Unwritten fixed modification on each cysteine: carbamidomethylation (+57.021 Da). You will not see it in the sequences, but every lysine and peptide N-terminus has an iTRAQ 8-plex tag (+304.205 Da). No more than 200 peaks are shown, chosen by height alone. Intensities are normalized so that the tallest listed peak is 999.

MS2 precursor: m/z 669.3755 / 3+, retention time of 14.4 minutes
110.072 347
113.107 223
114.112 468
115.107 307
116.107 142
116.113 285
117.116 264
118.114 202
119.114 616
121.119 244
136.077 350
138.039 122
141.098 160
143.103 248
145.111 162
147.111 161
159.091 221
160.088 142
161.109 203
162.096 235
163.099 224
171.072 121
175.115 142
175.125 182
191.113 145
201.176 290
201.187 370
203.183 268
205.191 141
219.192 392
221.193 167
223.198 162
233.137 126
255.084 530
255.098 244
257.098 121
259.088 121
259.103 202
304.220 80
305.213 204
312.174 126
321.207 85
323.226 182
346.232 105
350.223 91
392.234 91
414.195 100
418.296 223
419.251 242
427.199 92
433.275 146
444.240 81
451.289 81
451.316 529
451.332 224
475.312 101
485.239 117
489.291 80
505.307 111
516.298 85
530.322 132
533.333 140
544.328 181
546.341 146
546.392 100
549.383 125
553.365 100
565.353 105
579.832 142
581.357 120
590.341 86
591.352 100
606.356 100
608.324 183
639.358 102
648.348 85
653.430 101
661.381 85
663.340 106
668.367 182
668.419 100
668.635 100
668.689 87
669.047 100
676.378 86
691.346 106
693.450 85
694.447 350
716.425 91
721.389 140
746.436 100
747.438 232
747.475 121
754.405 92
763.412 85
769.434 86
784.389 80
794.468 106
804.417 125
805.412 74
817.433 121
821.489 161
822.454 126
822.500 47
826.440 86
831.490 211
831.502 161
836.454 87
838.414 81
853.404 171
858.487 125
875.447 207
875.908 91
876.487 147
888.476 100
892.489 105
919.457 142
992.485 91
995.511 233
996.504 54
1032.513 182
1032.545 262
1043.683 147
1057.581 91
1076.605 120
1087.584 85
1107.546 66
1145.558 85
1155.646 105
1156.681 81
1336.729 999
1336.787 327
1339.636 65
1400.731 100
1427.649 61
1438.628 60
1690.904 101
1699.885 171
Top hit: LYLHVGGNTPQAK (very high)
Modified residues: only the fixed ones; Error: -26.1 ppm; Matched intensity: 26%; Bonds covered: 8 of 12
Marked peaks: 451.316 is y1; 747.475 is y4; 1076.605 is y8; 418.296 is b1; 581.357 is b2; 694.447 is b3; 831.502 is b4; 579.832 is b8++; 831.490 is y5-NH3; 648.348 is y10-NH3++; 769.434 is b12-H2O++; 553.365 is a2; 110.072 is imm H; 136.077 is imm Y; 305.213 is whole tag; 113.107 is reporter; 114.112 is reporter; 115.107 is reporter; 116.107 is reporter; 116.113 is reporter; 117.116 is reporter; 118.114 is reporter; 119.114 is reporter; 121.119 is reporter

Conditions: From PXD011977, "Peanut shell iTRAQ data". The sample comes from Arachis hypogaea. Sample conditions: run type: fraction series; material: shell; extract: high-pH reversed-phase peptide fraction; itraq channels: mixed treatment conditions. enzyme=trypsin. Source instrument: TripleTOF 5600.